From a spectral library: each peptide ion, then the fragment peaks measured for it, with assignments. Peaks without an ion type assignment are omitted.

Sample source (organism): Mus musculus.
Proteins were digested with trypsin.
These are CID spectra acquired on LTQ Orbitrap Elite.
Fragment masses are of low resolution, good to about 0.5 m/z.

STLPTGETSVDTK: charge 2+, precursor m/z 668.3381
230.27 10 y2-H2O
248.18 29 y2
284.18 36 b3-H2O
302.21 10 b3
462.35 3 y4
650.39 21 y6
651.56 5 y6 13C
836.43 16 y8
874.41 3 b9
955.46 17 b10-H2O
1034.66 100 y10
Certainty: 0.99

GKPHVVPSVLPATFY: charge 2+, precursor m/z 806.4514
283.14 9 b3
329.21 27 y2
519.50 20 b5
590.33 8 a6
598.24 100 y5
599.37 29 y5 13C
618.42 20 b6
711.40 31 y6
715.40 8 b7
994.71 13 y9
1014.66 37 b10
1182.79 10 b12
1183.71 5 b12 13C
Certainty: 0.99

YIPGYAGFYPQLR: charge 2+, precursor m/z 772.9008
249.20 100 a2
277.21 51 b2
513.28 76 y4
566.39 9 a5
594.55 42 b5
665.47 25 b6
676.44 27 y5
677.44 14 y5 13C
823.65 27 y6
869.62 19 b8
880.57 39 y7
881.46 14 y7 13C
951.73 46 y8
1032.69 12 b9
1114.87 16 y9
1171.90 23 y10
Certainty: 0.99